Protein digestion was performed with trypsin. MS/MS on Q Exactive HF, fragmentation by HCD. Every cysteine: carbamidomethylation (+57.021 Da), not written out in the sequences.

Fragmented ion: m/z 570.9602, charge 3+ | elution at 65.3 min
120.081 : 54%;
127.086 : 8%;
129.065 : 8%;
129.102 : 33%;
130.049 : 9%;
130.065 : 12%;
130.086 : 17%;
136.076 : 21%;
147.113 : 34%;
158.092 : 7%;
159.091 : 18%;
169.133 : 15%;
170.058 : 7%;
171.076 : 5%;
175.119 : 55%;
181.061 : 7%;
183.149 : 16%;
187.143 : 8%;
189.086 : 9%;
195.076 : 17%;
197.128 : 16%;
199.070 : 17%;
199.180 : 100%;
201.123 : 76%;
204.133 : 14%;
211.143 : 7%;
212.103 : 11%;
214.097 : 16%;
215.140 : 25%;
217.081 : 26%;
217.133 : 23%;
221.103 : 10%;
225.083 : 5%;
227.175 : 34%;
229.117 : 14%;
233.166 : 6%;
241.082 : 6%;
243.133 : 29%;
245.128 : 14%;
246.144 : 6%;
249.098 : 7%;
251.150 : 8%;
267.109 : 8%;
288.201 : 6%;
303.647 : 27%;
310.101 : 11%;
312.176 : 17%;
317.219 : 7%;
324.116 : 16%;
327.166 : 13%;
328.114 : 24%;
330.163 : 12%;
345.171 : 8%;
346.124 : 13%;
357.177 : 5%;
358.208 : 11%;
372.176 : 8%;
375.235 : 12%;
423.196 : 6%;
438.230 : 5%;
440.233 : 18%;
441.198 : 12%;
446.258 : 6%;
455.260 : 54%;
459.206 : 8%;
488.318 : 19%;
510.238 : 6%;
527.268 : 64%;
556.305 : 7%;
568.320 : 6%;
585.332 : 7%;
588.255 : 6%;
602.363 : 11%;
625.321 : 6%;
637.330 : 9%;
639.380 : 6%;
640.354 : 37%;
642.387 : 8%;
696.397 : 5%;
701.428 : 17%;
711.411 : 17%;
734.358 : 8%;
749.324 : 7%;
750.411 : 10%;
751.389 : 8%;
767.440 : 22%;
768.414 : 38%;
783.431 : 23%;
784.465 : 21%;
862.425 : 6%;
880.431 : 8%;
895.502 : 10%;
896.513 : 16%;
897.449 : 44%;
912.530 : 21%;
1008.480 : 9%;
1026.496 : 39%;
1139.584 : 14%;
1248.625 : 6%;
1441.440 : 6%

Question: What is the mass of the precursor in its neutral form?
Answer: It comes to 1709.859 Da, via (m/z − 1.00728) × 3.

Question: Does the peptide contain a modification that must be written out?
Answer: No reportable modification.

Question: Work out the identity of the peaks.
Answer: y1 +R at 175.119; y2 +H at 312.176; y3 +Q at 440.233; y4 +S at 527.268; y5 +L at 640.354; y6 +Q at 768.414; y7 +E at 897.449; y8 +E at 1026.496; y9 +L at 1139.584; b2 +IL at 227.175; y1-NH3 at 158.092; y4-NH3 at 510.238; y6-H2O at 750.411; y6-NH3 at 751.389; y7-NH3 at 880.431; y8-H2O at 1008.480; a2 at 199.180; int(ESE-H2O) at 328.114; int(LES) at 330.163; int(ESE) at 346.124; int(ELE) at 372.176; int(LESE) at 459.206

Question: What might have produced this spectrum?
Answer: ILESELEEQLSQHR (confident, 99%)

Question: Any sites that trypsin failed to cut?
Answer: No missed sites.

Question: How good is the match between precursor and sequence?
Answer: The m/z should be 570.9601 in theory, so the error is +0.2 ppm.